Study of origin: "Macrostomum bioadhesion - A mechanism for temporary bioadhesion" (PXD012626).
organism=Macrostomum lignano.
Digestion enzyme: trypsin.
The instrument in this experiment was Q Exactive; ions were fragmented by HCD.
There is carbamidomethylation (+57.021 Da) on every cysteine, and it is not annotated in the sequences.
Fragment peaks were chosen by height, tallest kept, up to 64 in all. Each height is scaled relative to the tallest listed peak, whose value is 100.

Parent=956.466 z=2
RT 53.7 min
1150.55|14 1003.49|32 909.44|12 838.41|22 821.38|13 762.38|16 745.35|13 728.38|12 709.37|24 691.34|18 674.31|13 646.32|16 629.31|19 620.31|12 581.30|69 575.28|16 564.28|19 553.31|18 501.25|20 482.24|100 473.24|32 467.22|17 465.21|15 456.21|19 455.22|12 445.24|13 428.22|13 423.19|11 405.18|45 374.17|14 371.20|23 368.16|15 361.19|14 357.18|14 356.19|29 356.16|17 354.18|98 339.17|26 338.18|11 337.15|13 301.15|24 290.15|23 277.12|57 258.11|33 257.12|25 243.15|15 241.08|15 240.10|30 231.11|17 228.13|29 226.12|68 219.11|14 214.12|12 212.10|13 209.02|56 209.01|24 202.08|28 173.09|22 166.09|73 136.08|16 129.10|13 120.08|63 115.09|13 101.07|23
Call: ATSNVFAAFPQQQVQEF
Estimated confidence: very high
PTMs: none; Monoisotopic mass: 1910.9163 Da; Explained intensity: 59%; Termini: one end was not made by the enzyme; Stretches of unproven order: A1-T2, S3-N4, P10-V14, Q15-E16
Assigned peaks: 482.24 is PQQQ internal; 354.18 is PQQ internal; 166.09 is y1+; 581.30 is PQQQV internal; 120.08 is F immonium; 277.12 is y2-H2O+; 405.18 is y3-H2O+; 473.24 is b5+; 1003.49 is y8+; 356.19 is QQV internal; 339.17 is VQE-H2O internal; 301.15 is SNV internal; 709.37 is PQQQVQ internal; 290.15 is FAA internal; 101.07 is Q immonium; 173.09 is b2+; 501.25 is FPQQ internal; 456.21 is b5-NH3+; 691.34 is b7+; 356.16 is b4-H2O+; 762.38 is b8+; 374.17 is b4+; 361.19 is NVF internal; 1150.55 is y9+; 357.18 is VQE internal; 445.24 is a5+; 674.31 is b7-NH3+; 745.35 is b8-NH3+; 909.44 is b9+; 620.31 is b6+; 455.22 is b5-H2O+; 423.19 is y3+